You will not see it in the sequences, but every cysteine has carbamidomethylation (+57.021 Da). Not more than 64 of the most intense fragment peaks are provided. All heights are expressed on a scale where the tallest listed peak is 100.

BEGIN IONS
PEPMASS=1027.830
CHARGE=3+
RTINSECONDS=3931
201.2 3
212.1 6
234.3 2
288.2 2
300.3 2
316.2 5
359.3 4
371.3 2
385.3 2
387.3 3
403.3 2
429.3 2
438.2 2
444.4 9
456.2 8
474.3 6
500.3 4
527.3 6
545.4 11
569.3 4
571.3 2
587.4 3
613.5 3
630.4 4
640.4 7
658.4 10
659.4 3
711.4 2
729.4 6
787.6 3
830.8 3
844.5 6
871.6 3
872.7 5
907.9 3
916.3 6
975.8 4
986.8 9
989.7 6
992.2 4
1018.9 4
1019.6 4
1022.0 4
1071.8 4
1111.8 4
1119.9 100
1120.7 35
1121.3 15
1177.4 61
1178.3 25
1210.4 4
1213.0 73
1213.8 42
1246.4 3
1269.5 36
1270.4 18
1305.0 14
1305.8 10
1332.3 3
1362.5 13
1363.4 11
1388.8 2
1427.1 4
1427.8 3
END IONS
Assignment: ASAEDALADPYFSGLSNSEREPTTQPISK
Match confidence: 99%
Other possibilities: none found
Chemical formula: C132H205N35O50 | Calculated monoisotopic mass: 3080.4575 Da | Backbone bonds with an ion: 12 of 28 | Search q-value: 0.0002 | Observed mass: 3080.468 Da
Ion assignments: [(212.1, "b3-18"), (234.3, "y2"), (359.3, "b4"), (444.4, "y4"), (456.2, "b5-18"), (474.3, "b5"), (527.3, "b6-18"), (545.4, "b6"), (630.4, "a7"), (640.4, "b7-18"), (658.4, "b7"), (659.4, "b7 13C"), (711.4, "b8-18"), (729.4, "b8"), (787.6, "y14(2+)"), (844.5, "b9"), (871.6, "y8"), (872.7, "y16(2+)"), (989.7, "y18(2+)"), (1119.9, "y20(2+)"), (1177.4, "y21(2+)"), (1213.0, "y22(2+)"), (1269.5, "y23(2+)"), (1305.0, "y24(2+)"), (1362.5, "y25(2+)")]

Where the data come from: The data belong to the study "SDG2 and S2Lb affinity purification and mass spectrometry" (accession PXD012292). The sample comes from Arabidopsis thaliana. Sample details: material: seedlings; time: 10 days old. The peptides come from proteins digested with trypsin. Acquisition was done on Orbitrap Fusion. Fragment m/z values are accurate only to about 0.5.